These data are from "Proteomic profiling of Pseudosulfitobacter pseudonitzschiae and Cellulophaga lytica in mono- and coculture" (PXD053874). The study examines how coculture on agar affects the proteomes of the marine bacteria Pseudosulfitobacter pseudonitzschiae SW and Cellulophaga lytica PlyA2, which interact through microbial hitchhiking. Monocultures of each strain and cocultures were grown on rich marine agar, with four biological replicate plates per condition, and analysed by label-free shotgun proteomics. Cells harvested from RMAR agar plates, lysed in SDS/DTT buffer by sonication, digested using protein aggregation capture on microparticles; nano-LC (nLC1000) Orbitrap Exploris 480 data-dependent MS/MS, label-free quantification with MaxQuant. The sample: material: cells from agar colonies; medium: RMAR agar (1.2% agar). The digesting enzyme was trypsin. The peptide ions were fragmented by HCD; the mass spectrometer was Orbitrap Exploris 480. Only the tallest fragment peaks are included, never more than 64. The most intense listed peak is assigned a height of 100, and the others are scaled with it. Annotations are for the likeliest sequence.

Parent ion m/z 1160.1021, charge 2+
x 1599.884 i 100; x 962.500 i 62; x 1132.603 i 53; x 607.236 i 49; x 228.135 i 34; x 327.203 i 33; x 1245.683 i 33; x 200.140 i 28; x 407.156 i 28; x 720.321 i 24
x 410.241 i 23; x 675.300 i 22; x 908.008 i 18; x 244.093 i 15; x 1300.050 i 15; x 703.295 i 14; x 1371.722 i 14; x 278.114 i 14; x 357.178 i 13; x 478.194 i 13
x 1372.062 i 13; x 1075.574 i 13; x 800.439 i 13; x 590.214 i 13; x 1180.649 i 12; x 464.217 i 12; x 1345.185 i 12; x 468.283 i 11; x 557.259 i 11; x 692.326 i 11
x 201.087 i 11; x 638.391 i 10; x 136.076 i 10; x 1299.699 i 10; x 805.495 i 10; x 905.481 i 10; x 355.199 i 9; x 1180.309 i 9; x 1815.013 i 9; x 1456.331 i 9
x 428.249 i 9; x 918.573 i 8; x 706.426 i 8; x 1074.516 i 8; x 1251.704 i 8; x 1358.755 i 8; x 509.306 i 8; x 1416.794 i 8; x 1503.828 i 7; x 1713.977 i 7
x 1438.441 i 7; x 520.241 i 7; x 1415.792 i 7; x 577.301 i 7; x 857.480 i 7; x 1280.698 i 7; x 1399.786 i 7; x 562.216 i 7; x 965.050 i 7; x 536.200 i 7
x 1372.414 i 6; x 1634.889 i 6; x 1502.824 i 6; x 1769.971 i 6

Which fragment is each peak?
464.217 → y(4)
577.301 → y(5) +L
905.481 → y(9)
962.500 → y(10) +G
1075.574 → y(11) +I
1132.603 → y(12) +G
1245.683 → y(13) +I
1358.755 → y(14) +I
1415.792 → y(15) +G
1502.824 → y(16) +S
1599.884 → y(17) +P
800.439 → y(17)^2
201.087 → b(2) +AE
478.194 → b(4) +YN
607.236 → b(5) +E
720.321 → b(6) +L
1074.516 → b(10)
200.140 → y(2)-18
590.214 → b(5)-17
703.295 → b(6)-17
692.326 → a(6)
228.135 → internal-GIG
244.093 → internal-NE
278.114 → internal-YN
355.199 → internal-LPSG
357.178 → internal-NEL
407.156 → internal-EYN
468.283 → internal-PSGII
520.241 → internal-YNEL
536.200 → internal-EYNE
136.076 → immonium Y
1416.794 → y(15)+i
1503.828 → y(16)+i

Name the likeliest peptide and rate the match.
AEYNELPSGIIGIGGGTLLDMAK
Probability: 99%

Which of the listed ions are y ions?
y4, y5, y9, y10, y11, y12, y13, y14, y15, y16 and y17.

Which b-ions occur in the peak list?
b2, b4, b5, b6 and b10.

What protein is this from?
Iron-containing alcohol dehydrogenase (Celly_2580, F0RIQ3, Cellulophaga lytica), residues 86 to 108.

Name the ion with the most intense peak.
Peak at m/z 1599.884, assigned y(17): the last 17 residues (PSGIIGIGGGTLLDMAK), charge 1+.